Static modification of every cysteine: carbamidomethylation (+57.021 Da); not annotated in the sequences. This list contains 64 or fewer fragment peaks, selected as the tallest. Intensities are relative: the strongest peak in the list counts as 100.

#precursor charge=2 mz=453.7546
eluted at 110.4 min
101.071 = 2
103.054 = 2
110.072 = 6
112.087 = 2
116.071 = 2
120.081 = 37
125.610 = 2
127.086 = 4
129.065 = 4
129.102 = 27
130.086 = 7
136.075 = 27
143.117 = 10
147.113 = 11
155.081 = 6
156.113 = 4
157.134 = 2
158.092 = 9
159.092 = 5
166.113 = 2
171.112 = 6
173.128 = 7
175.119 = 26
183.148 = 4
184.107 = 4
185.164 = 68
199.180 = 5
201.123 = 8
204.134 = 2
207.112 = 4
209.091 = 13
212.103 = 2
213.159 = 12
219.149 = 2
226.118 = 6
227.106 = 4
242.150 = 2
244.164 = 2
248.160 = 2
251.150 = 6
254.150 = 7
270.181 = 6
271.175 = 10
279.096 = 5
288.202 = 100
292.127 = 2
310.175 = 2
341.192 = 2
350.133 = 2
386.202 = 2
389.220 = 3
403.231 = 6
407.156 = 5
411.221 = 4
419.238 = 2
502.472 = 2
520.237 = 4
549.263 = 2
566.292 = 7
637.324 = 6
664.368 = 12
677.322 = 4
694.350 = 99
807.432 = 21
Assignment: VLGAYDLR
Confidence in the match: 0.99
Mods: none
Calculated mass: 905.4971 Da
Precursor neutral mass: 905.495 Da
Interpreted peaks: 175.119 is y1 | 288.202 is y2 | 403.231 is y3 | 566.292 is y4 | 637.324 is y5 | 694.350 is y6 | 807.432 is y7 | 213.159 is b2 | 270.181 is b3 | 158.092 is y1-NH3 | 271.175 is y2-NH3 | 386.202 is y3-NH3 | 549.263 is y4-NH3 | 677.322 is y6-NH3 | 185.164 is a2 | 101.071 is internal GA-CO | 129.065 is internal GA | 143.117 is internal LG-CO | 171.112 is internal LG | 242.150 is internal LGA | 279.096 is internal YD | 292.127 is internal GAY | 350.133 is internal AYD | 407.156 is internal GAYD | 112.087 is imm R-NH3 | 136.075 is imm Y

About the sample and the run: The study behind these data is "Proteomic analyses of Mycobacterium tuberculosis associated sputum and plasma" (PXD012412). The study's record names Mycobacterium tuberculosis and Homo sapiens. Experimental condition: extract: FASP tryptic digest. The enzyme used for digestion was trypsin. How were the spectra acquired? On Q Exactive, using HCD.